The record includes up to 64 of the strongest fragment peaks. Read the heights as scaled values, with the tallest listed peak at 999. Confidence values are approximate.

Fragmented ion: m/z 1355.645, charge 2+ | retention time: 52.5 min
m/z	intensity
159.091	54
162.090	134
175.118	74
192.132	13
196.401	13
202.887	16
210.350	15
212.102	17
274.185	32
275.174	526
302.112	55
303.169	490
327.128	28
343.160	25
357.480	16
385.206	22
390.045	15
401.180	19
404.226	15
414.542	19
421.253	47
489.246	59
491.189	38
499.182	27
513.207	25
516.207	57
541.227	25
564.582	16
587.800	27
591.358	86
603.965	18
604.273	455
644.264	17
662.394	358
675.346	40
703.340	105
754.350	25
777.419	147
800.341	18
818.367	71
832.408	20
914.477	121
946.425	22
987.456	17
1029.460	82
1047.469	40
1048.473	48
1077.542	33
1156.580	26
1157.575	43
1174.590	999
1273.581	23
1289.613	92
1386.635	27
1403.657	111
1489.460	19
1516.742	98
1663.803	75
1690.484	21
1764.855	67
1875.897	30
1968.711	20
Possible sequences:
#1 (+26)-IYWDVDQTFLNDPYHDAGLFVR 0.90
Calculated mass: 2709.2864 Da
Protein: PD-(D/E)XK endonuclease-like domain-containing protein (Fjoh_0696, A5FM38)
Position in protein: 226-247
Species: Flavobacterium johnsoniae
Precursor neutral mass: 2709.275 Da
Ions assigned:
  1174.590 y10
  275.174 a2
  303.169 b2
  604.273 b4
  662.394 y6
  777.419 y7
  914.477 y8
  1403.657 y12
  703.340 b5
  1516.742 y13
  1289.613 y11
  591.358 y5
  1029.460 b8-H2O
  1663.803 y14
  175.118 y1
  818.367 b6
  1764.855 y15
  489.246 b3
  516.207 int. WDVD
  302.112 int. WD
  159.091 W immonium
  1048.473 b8 13C
  421.253 y3
  1157.575 y10-NH3
  1047.469 b8
  675.346 a5
  1077.542 y9
  274.185 y2
  1875.897 y16-NH3
  327.128 int. NDP
  1386.635 y12-NH3
  1156.580 y10-H2O
  343.160 int. VDQ
  513.207 int. DPYH
  946.425 b7
  832.408 y14++
  401.180 int. WDV
  404.226 y3-NH3

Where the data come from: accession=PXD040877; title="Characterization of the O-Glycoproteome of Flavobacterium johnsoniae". Sampled organism(s): Flavobacterium johnsoniae UW101. The sample: strain: UW101; material: soluble fraction; extract: SDS-PAGE gel bands, trypsin digest. Cleavage enzyme: trypsin. Which instrument? Orbitrap Fusion Lumos.